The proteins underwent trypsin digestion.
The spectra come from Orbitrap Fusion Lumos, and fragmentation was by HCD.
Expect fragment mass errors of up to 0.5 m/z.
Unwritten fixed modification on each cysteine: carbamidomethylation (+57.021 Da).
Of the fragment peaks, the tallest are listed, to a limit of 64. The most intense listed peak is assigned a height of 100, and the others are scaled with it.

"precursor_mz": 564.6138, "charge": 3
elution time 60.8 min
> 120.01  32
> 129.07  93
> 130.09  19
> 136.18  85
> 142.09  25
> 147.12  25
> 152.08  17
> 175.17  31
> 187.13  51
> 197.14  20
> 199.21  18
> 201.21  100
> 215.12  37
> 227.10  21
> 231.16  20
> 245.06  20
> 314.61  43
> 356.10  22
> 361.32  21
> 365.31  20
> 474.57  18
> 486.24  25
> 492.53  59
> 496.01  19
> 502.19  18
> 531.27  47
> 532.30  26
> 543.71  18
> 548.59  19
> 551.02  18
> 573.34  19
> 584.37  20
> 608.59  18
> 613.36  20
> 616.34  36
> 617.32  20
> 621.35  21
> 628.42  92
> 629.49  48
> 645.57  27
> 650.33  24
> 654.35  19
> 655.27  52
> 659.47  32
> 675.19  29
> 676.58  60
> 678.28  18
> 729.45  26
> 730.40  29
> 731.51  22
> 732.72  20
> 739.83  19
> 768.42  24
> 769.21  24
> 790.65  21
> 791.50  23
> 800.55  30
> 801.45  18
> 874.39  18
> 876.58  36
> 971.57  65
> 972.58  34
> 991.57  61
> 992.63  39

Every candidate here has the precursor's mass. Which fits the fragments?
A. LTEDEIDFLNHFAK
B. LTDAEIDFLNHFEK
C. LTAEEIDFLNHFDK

A
b and y ions matched to peaks: 12 for A, 3 for B and 3 for C.

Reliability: 99%
Ion assignments:
y1-H2O	129.07
y8	991.57
a2	187.13
y8 isotope	992.63
b2	215.12
y5	616.34
y7	876.58
immonium F	120.01
y11^2+	675.19
y6	729.45
y1	147.12
b2-H2O	197.14
y3	365.31
y12^2+	739.83
y4	502.19